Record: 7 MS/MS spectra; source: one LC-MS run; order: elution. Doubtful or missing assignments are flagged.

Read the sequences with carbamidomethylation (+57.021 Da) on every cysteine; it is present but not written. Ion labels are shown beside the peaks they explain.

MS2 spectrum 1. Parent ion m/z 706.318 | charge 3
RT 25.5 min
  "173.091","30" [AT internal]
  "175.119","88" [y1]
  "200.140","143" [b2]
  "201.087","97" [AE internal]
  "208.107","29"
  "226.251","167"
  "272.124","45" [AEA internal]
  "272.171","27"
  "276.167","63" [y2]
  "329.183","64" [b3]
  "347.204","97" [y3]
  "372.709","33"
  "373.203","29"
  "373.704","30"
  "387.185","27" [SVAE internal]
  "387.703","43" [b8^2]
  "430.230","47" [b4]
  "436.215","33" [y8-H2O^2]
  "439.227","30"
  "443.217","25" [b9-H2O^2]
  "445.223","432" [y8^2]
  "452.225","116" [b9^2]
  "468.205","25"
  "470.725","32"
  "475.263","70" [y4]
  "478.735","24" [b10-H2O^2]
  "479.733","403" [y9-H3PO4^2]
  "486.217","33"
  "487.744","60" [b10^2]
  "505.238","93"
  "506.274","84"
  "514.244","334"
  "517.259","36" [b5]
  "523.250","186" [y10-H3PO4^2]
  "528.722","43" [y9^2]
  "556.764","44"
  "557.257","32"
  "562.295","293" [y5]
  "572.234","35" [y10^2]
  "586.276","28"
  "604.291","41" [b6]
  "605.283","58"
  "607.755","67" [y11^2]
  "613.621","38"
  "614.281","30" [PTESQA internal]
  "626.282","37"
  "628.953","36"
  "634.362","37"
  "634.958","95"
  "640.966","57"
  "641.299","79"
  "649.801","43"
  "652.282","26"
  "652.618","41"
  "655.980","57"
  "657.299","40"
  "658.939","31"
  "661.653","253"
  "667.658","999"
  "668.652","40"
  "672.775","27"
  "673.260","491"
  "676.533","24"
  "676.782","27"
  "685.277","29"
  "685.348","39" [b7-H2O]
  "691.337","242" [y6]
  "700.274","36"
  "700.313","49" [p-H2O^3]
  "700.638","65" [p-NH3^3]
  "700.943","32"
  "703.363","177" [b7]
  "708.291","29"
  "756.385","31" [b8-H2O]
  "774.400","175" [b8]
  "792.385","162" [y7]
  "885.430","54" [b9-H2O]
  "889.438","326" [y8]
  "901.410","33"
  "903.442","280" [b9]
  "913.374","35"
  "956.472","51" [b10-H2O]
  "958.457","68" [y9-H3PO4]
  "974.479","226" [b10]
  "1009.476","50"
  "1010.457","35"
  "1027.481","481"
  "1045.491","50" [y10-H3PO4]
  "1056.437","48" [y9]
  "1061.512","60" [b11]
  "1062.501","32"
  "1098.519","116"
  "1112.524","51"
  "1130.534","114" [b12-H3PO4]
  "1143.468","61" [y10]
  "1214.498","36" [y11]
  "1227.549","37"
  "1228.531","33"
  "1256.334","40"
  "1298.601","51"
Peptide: AKETSSVAEASS(+79.97)PTESQATR, 99%
Share of listed intensity explained: 51%; Cleavages seen: 18 of 19; Order not fixed by the main ion series: A1-K2

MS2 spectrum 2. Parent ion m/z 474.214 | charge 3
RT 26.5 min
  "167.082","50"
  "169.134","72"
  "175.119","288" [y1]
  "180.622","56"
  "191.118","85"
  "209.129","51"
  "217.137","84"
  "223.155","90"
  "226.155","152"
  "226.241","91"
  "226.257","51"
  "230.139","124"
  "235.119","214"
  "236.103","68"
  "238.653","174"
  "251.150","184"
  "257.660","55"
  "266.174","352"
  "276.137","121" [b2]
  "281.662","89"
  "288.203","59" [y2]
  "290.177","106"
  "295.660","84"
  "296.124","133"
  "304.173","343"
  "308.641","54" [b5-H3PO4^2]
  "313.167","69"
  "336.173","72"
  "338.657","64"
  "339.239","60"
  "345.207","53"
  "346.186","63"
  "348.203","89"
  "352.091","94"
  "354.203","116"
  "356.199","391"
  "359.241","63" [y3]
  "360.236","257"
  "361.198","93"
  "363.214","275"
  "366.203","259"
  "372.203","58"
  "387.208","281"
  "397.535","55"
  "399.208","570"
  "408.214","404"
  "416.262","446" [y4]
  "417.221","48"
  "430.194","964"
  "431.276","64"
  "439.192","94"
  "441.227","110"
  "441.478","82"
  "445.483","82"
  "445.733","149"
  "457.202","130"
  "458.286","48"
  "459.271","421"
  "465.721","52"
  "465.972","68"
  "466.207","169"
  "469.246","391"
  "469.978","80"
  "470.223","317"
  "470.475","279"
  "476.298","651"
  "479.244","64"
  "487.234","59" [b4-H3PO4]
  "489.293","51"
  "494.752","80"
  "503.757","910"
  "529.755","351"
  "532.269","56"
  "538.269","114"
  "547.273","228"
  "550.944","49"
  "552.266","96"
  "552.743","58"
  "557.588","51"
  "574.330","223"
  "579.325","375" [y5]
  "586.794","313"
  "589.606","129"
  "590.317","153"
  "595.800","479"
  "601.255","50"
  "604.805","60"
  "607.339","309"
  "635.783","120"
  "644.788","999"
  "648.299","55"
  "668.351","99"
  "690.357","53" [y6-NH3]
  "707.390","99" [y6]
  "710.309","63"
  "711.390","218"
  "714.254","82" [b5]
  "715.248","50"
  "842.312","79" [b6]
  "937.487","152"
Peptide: KM(+15.99)T(+79.97)QEQYGALR, 90%
Share of listed intensity explained: 10%; Cleavages seen: 7 of 10; Order not fixed by the main ion series: K1-M2, T3-E5

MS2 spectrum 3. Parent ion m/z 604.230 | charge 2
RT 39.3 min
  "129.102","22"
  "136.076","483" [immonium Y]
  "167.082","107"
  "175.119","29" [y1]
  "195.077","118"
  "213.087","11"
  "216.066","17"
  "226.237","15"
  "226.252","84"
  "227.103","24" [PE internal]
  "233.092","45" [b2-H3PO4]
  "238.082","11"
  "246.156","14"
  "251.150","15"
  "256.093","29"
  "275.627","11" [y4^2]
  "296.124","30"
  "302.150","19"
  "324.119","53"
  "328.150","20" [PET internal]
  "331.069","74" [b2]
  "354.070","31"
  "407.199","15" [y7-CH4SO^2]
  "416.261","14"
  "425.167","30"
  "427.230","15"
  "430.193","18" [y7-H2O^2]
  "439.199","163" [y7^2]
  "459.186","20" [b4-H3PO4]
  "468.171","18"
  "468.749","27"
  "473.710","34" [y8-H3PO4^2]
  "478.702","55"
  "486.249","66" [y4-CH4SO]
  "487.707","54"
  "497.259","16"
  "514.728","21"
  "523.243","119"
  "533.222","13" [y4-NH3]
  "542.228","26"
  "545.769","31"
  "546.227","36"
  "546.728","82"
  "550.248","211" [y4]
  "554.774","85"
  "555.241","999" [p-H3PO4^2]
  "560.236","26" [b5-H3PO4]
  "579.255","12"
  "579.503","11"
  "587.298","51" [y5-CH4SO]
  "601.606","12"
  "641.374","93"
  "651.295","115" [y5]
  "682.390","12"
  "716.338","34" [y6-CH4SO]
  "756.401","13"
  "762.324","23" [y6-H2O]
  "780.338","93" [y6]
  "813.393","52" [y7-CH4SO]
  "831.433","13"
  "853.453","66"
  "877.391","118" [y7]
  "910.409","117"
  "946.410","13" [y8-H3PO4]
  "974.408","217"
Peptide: YS(+79.97)PETPMM(+15.99)R, 99%
Share of listed intensity explained: 61%; Cleavages seen: 5 of 8; Order not fixed by the main ion series: Y1-S2, P6-M8

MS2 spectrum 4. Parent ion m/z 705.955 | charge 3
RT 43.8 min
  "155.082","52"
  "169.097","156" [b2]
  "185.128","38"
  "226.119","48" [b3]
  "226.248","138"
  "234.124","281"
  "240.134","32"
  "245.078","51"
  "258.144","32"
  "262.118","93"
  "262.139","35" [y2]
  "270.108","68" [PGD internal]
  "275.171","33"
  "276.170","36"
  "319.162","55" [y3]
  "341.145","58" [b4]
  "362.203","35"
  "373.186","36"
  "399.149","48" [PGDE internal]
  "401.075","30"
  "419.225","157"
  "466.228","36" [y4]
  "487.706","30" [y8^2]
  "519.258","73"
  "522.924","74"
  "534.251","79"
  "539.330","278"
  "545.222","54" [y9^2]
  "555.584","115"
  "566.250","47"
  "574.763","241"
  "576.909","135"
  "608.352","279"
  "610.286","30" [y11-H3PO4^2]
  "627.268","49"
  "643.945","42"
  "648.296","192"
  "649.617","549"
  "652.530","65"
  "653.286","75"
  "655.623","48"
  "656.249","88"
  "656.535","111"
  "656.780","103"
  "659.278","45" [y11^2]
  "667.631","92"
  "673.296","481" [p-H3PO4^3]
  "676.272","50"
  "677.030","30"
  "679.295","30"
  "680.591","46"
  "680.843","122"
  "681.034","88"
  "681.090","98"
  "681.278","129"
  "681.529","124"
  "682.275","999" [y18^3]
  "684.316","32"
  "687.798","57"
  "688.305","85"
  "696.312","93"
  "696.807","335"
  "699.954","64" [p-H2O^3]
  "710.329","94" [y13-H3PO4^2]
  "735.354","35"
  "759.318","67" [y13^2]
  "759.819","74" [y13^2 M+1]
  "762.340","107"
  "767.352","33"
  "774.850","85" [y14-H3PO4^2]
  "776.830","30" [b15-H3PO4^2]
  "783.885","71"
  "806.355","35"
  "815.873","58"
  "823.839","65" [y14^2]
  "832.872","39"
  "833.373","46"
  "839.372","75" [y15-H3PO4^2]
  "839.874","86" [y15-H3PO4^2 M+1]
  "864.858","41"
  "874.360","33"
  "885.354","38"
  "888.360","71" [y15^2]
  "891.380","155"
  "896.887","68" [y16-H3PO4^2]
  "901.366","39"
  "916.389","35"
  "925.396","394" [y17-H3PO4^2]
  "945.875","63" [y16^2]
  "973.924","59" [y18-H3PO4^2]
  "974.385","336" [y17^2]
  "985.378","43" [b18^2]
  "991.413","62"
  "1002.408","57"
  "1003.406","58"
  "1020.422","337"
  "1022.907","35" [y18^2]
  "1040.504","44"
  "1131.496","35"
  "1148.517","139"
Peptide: APGDEEAEVEDRGS(+79.97)QFGDK, 99%
Share of listed intensity explained: 37%; Cleavages seen: 13 of 18; Order not fixed by the main ion series: A7-E8, V9-E10, R12-Q15

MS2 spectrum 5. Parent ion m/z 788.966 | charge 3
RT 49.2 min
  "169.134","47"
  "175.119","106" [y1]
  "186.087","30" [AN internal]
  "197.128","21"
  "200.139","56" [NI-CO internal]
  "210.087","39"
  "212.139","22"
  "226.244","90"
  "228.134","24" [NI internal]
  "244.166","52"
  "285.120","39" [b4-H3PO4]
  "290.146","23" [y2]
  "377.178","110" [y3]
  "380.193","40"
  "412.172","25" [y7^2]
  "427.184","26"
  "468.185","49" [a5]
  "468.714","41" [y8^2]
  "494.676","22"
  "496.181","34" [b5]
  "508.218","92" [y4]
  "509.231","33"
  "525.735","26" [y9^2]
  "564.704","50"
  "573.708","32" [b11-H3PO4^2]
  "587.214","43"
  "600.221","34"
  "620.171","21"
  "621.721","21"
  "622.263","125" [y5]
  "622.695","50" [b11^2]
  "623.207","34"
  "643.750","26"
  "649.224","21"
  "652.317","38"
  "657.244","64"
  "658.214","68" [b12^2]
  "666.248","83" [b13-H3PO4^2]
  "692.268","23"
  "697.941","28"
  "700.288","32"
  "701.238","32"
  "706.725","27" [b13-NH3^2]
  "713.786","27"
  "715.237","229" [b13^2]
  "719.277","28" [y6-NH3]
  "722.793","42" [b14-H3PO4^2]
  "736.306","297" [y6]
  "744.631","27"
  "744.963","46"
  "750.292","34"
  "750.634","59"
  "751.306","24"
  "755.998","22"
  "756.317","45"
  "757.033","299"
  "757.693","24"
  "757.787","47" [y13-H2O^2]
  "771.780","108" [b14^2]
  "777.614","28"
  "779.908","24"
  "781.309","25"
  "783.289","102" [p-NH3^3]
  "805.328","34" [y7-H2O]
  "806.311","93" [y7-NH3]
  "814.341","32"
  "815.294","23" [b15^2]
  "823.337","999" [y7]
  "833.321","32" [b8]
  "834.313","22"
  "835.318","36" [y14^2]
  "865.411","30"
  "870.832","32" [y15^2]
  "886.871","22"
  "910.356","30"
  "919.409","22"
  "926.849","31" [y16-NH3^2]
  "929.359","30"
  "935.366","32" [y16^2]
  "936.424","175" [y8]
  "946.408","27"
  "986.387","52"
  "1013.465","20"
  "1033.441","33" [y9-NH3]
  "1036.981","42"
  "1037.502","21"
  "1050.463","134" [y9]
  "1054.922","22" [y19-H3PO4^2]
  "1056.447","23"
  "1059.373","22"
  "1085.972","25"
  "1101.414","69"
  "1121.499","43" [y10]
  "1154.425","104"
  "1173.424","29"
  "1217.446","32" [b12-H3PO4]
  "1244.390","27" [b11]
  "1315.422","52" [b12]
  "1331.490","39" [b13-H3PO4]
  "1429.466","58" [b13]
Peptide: ASS(+79.97)GIEAHS(+79.97)DEANISNNMSDR, 80% or AS(+79.97)SGIEAHS(+79.97)DEANISNNMSDR, 15%
The doubt is over which residue is modified.

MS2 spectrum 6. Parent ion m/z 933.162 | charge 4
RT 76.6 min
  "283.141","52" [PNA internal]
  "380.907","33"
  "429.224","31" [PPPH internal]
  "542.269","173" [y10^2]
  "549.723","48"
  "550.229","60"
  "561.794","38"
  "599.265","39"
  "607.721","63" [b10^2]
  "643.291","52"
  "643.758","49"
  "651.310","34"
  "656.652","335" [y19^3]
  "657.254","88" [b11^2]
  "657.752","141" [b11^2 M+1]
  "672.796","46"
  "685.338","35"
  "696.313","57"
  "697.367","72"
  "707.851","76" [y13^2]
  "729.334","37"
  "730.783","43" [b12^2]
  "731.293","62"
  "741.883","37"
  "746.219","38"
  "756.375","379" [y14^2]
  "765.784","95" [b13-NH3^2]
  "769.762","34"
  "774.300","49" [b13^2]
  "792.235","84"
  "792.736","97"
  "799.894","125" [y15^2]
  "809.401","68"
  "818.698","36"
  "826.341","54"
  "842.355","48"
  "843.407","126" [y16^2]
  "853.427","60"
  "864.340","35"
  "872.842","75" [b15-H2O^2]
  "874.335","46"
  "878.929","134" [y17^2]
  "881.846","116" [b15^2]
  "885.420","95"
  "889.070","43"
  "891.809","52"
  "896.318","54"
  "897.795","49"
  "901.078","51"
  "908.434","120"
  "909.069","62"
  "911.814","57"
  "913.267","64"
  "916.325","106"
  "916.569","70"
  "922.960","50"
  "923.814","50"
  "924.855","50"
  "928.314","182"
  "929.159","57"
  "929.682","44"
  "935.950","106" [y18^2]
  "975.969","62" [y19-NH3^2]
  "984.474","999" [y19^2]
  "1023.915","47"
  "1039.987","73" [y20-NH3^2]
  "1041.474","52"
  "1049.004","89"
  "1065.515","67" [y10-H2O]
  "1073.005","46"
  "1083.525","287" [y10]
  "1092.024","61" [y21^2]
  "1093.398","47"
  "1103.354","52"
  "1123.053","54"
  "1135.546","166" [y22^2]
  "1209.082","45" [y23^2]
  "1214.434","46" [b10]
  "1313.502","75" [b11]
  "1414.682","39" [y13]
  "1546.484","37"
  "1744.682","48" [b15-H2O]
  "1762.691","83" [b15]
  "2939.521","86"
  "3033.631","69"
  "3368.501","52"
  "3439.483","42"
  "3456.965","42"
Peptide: SS(+79.97)SQGHQQFM(+15.99)VFSSQPNASSPPPHPPMPSSPSQR, 30% or S(+79.97)SSQGHQQFM(+15.99)VFSSQPNASSPPPHPPMPSSPSQR, 30% or SSS(+79.97)QGHQQFM(+15.99)VFSSQPNASSPPPHPPMPSSPSQR, 30%
The doubt is over which residue is modified.

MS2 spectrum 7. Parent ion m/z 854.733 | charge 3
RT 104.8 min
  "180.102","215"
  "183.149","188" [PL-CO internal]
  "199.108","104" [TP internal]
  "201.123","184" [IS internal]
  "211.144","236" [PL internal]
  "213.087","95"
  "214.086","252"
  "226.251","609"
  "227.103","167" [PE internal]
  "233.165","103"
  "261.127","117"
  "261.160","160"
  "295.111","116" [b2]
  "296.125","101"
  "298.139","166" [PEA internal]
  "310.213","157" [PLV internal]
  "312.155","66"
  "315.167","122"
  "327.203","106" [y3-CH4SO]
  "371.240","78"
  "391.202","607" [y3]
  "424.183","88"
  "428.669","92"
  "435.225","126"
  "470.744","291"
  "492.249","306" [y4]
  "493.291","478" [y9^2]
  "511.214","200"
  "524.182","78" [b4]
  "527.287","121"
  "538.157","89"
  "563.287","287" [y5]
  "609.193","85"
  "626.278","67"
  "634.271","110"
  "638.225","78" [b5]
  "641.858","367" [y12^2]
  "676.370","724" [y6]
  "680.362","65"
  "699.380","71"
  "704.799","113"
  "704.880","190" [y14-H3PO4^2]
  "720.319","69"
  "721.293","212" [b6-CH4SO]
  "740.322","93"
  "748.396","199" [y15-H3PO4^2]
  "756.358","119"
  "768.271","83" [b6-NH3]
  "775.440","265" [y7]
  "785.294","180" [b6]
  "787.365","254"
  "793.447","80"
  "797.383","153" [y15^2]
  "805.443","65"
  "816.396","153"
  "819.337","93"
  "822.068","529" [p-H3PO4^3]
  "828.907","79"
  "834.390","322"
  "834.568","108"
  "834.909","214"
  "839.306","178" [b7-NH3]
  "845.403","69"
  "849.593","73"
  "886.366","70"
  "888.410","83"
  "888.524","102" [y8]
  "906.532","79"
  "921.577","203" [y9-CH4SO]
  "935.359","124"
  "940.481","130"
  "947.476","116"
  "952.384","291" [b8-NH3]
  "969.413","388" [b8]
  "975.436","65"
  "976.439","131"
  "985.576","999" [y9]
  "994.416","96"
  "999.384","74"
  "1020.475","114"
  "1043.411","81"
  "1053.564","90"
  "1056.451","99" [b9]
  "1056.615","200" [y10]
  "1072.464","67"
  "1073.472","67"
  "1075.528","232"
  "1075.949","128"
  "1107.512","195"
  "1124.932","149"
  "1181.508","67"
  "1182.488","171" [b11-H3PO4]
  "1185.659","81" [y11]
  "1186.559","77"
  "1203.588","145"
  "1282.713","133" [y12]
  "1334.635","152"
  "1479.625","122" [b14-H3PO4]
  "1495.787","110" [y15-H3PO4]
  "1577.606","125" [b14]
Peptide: FM(+15.99)NDNFAISGS(+79.97)PEAPLVIATPM(+15.99)K, 90%
Share of listed intensity explained: 55%; Cleavages seen: 16 of 22; Order not fixed by the main ion series: F1-M2, N3-D4, A7-I8, G10-S11, P21-K23

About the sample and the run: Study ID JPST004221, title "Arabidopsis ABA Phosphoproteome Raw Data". Derived from Arabidopsis thaliana. Phosphopeptides enriched by HAMMOC (hydroxy acid-modified metal oxide chromatography); label-free quantification by data-dependent acquisition on a Q Exactive. Sample details: strain: Col-0; genotype: wild type; material: shoot; treatment: abscisic acid (ABA); dose: 50 µM; time: 90 min; extract: phosphopeptide enrichment (HAMMOC). Enzyme used for proteolysis: trypsin. Measured on Q Exactive (HCD).